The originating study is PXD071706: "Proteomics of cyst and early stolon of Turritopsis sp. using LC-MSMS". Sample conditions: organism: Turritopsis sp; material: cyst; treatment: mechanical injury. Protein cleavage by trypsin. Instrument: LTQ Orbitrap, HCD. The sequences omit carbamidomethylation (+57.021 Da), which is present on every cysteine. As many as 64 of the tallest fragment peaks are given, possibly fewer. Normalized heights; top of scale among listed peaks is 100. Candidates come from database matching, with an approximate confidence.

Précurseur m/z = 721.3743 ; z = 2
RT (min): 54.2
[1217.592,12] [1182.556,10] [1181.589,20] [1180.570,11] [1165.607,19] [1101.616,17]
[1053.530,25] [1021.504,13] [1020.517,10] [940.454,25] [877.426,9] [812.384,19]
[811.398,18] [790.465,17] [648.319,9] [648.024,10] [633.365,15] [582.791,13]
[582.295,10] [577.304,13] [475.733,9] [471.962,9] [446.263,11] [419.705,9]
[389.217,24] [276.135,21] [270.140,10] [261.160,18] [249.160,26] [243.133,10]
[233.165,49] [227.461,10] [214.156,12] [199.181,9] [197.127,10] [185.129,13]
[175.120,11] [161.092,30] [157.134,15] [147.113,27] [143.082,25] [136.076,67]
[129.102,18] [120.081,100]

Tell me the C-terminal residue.
It is lysine (K).

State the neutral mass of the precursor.
1440.734 Da, calculated as (m/z − 1.00728) × 2.

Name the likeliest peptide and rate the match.
#1 IFQIEYAMEAVK: 99%

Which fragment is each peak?
  147.113 y(1)
  446.263 y(4)
  577.304 y(5)
  811.398 y(7)
  940.454 y(8)
  1053.530 y(9)
  1181.589 y(10)
  261.160 b(2)
  389.217 b(3)
  129.102 y(1)-H2O
  582.295 y(10)-H2O++
  582.791 y(10)-NH3++
  233.165 a(2)
  243.133 IE internal
  276.135 FQ internal
  120.081 F immonium
  136.076 Y immonium

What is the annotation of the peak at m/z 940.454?
What appears at m/z 940.454 is y(8), namely the last 8 residues (EYAMEAVK), charge 1+.

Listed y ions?
y1, y4, y5, y7, y8, y9 and y10.

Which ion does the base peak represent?
The m/z 120.081 peak is F immonium, meaning the immonium ion of phenylalanine.